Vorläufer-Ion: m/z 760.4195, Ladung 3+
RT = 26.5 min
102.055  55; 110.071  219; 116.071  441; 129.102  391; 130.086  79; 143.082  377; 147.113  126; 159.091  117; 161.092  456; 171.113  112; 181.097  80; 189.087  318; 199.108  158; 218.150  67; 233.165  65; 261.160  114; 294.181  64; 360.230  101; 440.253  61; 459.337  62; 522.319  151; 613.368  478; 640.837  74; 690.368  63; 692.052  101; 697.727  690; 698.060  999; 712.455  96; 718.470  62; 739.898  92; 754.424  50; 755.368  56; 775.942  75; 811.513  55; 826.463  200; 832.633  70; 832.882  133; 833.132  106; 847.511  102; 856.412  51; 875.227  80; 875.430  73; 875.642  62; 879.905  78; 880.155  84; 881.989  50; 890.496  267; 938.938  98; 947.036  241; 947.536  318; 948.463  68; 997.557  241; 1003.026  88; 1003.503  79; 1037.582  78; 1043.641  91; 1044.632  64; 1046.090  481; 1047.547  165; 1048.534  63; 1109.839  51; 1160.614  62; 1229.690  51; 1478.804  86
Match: STPTLQTYYREKVVPGLQAK
ID confidence: very high
Modified residues: none; Share of listed intensity explained: 57%; Cleavages seen: 10 of 19; Protein match: Large ribosomal subunit protein uL5 (rplE, B2UQM3); Protein positions: 2-21; Order taken from the database: S1-T2, Y8-K12, P15-Q18
Ion assignments:
102.055  55 "immonium E"; 110.071  219 "unassigned"; 116.071  441 "unassigned"; 129.102  391 "y1-H2O"; 130.086  79 "y1-NH3"; 143.082  377 "unassigned"; 147.113  126 "y1"; 159.091  117 "unassigned"; 161.092  456 "a2"; 171.113  112 "unassigned"; 181.097  80 "unassigned"; 189.087  318 "b2"; 199.108  158 "unassigned"; 218.150  67 "y2"; 233.165  65 "unassigned"; 261.160  114 "unassigned"; 294.181  64 "unassigned"; 360.230  101 "unassigned"; 440.253  61 "int(PTLQ)"; 459.337  62 "unassigned"; 522.319  151 "unassigned"; 613.368  478 "y6"; 640.837  74 "unassigned"; 690.368  63 "unassigned"; 692.052  101 "unassigned"; 697.727  690 "y18+++"; 698.060  999 "y18+++ 13C"; 712.455  96 "unassigned"; 718.470  62 "unassigned"; 739.898  92 "unassigned"; 754.424  50 "precursor-H2O+++"; 755.368  56 "unassigned"; 775.942  75 "y13++"; 811.513  55 "y8"; 826.463  200 "y14++"; 832.633  70 "unassigned"; 832.882  133 "unassigned"; 833.132  106 "unassigned"; 847.511  102 "unassigned"; 856.412  51 "unassigned"; 875.227  80 "unassigned"; 875.430  73 "unassigned"; 875.642  62 "unassigned"; 879.905  78 "unassigned"; 880.155  84 "unassigned"; 881.989  50 "y15-NH3++"; 890.496  267 "y15++"; 938.938  98 "unassigned"; 947.036  241 "y16++"; 947.536  318 "y16++ 13C"; 948.463  68 "unassigned"; 997.557  241 "y17++"; 1003.026  88 "unassigned"; 1003.503  79 "unassigned"; 1037.582  78 "y18-NH3++"; 1043.641  91 "unassigned"; 1044.632  64 "unassigned"; 1046.090  481 "y18++"; 1047.547  165 "unassigned"; 1048.534  63 "unassigned"; 1109.839  51 "unassigned"; 1160.614  62 "unassigned"; 1229.690  51 "unassigned"; 1478.804  86 "unassigned"

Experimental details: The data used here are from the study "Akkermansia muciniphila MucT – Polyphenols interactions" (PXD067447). In terms of species, the sample is from Akkermansia muciniphila ATCC BAA-835. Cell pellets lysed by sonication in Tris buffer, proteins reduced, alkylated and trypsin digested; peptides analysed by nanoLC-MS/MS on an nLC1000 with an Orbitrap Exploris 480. Sample conditions: strain: MucT (ATCC BAA-835); material: cells; medium: basal medium; treatment: vehicle control; time: 21 h. The peptides result from digestion with trypsin. Mass spectrometer: Orbitrap Exploris 480. Fragmentation method: HCD.